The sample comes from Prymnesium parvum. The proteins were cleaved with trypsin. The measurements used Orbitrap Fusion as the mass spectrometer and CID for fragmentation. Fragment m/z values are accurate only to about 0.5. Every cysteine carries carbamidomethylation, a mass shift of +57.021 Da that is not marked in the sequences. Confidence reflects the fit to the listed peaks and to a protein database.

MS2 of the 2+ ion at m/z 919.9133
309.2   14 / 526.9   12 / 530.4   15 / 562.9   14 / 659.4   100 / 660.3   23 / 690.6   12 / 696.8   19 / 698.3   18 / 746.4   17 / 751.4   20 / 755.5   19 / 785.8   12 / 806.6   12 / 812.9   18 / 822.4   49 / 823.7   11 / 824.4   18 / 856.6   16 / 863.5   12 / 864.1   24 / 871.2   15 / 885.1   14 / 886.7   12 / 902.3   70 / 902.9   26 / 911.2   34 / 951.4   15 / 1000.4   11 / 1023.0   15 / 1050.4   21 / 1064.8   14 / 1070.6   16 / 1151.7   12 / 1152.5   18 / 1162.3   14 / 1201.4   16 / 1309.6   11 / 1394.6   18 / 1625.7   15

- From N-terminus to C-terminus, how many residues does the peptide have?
  Peptide length = 16 residues.

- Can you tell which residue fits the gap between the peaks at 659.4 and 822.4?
  The gap comes to 163.0. The residue that fits is tyrosine (Y), residue mass 163.1.

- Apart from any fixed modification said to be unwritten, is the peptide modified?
  No modifications to list.

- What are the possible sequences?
  ITDDNEAEEYPDATKK (confident, 99%)

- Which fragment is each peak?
  y6 659.4
y12^2 698.3
y13-H2O^2 746.4
y13^2 755.5
y14^2 812.9
y7 822.4
y15^2 863.5
b8-NH3 871.2
p-H2O^2 911.2
y8 951.4
b9-NH3 1000.4
y10 1151.7
a10 1152.5
b10-H2O 1162.3
y12 1394.6

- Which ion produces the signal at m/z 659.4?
  m/z 659.4 is assigned as y6, that is, the last 6 residues (PDATKK), charge 1+.

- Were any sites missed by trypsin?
  After K15; 1 in total.